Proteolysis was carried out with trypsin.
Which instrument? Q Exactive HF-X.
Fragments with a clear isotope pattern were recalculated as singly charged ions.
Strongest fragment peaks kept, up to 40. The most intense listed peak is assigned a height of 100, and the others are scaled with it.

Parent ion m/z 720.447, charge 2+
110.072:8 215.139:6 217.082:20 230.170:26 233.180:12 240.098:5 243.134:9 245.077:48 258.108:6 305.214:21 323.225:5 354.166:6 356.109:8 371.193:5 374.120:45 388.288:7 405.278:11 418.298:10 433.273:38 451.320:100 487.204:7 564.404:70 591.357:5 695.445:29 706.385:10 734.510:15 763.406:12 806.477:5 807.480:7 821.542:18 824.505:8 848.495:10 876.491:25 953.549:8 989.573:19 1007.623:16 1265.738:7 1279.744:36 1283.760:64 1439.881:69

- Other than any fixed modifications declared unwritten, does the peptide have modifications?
  Yes. Reportable: a TMTpro tag on the N-terminus and a TMTpro tag on K7.

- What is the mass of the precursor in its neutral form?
  From (m/z − 1.00728) × 2 we get 1438.879 Da.

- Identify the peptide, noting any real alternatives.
  [+304.2071]-QWSGLIK[+304.2071] [99%]

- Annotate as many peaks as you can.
  305.214 = tag ion; 405.278 = a1; 433.273 = b1; 451.320 = y1; 564.404 = y2; 591.357 = a2; 706.385 = b3; 734.510 = y4; 763.406 = b4; 821.542 = y5; 848.495 = a5; 876.491 = b5; 989.573 = b6; 1007.623 = y6; 1439.881 = precursor

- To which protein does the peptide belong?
  Phospholipid scramblase (PLSCR3, A0A9F2RB84), residues 256 to 262.